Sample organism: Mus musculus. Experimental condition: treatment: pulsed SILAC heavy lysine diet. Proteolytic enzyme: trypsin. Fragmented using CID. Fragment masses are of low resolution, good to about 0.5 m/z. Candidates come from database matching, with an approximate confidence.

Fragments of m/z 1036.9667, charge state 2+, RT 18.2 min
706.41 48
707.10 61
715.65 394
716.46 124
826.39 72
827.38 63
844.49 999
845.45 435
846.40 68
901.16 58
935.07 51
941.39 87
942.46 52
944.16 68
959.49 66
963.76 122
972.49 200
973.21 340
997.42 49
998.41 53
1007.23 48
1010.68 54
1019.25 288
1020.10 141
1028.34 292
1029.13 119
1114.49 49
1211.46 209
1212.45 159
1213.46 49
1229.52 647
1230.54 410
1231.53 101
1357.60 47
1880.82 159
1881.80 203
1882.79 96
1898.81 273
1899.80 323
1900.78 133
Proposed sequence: EGSP(ox)GAEGSP(ox)GRDGAP(ox)GAKGDR [35%]
Measured neutral mass: 2071.919 Da
Annotation:
y15-H2O++	706.41
y15++	715.65
y9-H2O	826.39
y9	844.49
y9 iso1	845.45
y20-H2O++	935.07
y20++	944.16
y10	959.49
y21-H2O++	963.76
y21++	972.49
prec-H2O++	1028.34
b12	1114.49
b13-H2O	1211.46
b13-H2O iso1	1212.45
b13	1229.52
b13 iso1	1230.54
b15	1357.60
b21-H2O	1880.82
b21-NH3	1881.80
b21-NH3 iso1	1882.79
b21	1898.81
b21 iso1	1899.80